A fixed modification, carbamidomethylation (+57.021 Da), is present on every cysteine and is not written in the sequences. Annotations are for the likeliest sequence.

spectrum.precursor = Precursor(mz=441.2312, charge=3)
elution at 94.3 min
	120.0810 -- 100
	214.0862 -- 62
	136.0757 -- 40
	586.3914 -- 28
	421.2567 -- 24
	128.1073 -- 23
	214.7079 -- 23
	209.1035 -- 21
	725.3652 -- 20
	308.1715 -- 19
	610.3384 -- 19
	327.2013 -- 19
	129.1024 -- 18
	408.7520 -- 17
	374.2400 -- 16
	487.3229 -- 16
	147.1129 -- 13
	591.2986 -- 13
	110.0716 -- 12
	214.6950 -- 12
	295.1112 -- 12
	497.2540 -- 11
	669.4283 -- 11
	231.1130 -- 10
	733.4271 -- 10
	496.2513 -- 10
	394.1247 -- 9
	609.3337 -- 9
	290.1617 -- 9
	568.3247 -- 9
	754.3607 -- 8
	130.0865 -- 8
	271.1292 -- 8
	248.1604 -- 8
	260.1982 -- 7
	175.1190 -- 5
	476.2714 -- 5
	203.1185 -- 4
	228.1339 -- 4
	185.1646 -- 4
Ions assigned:
| m/z | ion |
|---|---|
| 110.07 | imm H |
| 120.08 | imm F |
| 129.10 | y1-H2O |
| 130.09 | y1-NH3 |
| 136.08 | imm Y |
| 147.11 | y1 |
| 209.10 | b2 |
| 248.16 | y2 |
| 290.16 | b3-H2O |
| 308.17 | b3 |
| 394.12 | YDD internal |
| 421.26 | b4 |
| 476.27 | y4 |
| 568.32 | b5 |
| 591.30 | y5 |
| 754.36 | y6 |
Candidate: HAVIFYDDLTK
Confidence: 99%
Modified residues: none
Explained intensity: 47%
Backbone bonds with an ion: 8 of 10
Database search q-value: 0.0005
Precursor neutral mass: 1320.672 Da

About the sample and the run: Protein cleavage by trypsin.